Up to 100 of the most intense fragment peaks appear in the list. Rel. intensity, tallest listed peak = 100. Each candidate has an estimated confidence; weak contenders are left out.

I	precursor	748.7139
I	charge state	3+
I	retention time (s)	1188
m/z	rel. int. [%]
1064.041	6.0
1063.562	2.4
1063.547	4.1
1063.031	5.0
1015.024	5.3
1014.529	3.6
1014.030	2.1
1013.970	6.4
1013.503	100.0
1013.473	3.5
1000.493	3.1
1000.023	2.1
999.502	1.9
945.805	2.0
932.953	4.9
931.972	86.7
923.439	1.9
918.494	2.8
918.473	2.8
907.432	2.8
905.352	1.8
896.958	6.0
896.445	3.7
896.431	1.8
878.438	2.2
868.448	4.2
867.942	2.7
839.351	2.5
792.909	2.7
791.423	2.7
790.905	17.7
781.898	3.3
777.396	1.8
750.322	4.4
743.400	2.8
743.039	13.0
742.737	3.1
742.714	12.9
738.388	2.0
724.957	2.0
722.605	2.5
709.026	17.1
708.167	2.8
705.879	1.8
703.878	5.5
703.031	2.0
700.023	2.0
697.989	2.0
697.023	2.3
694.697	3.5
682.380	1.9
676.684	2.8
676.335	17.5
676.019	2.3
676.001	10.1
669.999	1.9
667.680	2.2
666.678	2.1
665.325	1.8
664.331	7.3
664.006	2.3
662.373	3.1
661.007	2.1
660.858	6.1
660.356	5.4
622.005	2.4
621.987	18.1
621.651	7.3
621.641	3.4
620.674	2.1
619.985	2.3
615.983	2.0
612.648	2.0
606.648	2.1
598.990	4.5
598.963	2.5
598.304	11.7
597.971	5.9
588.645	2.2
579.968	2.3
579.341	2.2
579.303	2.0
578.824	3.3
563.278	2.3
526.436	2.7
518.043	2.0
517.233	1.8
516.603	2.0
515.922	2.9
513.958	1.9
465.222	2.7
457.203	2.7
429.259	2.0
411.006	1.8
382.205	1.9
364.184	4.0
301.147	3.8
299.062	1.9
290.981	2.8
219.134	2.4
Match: SALRPSTSRSLYSSSPGGAYVT
Est. probability: 0.90
Chemical formula: C96H154N28O34 | Intensity explained: 50% | Cleavages seen: 9 of 21 | Taxon: Mus musculus | Stretches of unproven order: S1-L11, P16-G17
Peak labels:
219.13: y2+
364.18: y3-H2O+
578.82: b11++
660.36: b12++
660.86: b12++ M+1
664.33: y7+
703.88: b13++
738.39: b14-H2O++
742.71: precursor-H2O+++
743.04: precursor-NH3+++
781.90: b15-H2O++
790.91: b15++
867.94: b17++
868.45: b17++ M+1
896.45: b18++
931.97: b19++
1013.50: b20++
1063.03: b21++

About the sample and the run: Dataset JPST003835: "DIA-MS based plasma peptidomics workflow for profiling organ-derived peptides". This one is from Mus musculus. Recorded for this sample: material: kidney; extract: endogenous peptide extract. These are peptides measured without any protease digest. Recorded on timsTOF HT.